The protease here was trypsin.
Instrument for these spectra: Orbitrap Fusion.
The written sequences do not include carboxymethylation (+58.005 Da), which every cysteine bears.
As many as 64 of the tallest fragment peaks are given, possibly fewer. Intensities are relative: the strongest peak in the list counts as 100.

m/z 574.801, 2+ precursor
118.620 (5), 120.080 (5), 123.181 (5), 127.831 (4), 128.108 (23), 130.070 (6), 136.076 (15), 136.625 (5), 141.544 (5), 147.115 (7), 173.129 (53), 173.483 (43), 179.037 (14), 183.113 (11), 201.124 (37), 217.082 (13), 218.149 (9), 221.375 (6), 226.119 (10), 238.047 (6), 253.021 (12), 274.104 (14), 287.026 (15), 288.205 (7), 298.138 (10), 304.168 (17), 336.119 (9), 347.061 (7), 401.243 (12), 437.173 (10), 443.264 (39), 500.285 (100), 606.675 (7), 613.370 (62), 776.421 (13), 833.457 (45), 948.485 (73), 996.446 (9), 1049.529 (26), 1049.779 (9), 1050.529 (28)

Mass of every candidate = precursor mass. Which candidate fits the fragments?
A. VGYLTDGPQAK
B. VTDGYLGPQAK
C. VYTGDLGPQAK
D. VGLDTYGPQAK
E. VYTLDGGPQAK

VTDGYLGPQAK, choice B.

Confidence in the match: almost certain
Assigned peaks: 500.285 y5; 948.485 y9; 613.370 y6; 173.129 a2; 833.457 y8; 443.264 y4; 201.124 b2; 1050.529 y10 isotope; 1049.529 y10; 136.076 Y immonium; 274.104 int TDG; 217.082 int TD; 183.113 b2-H2O; 226.119 int PQ; 298.138 b3-H2O; 437.173 int TDGY; 336.119 int DGY; 218.149 y2; 147.115 y1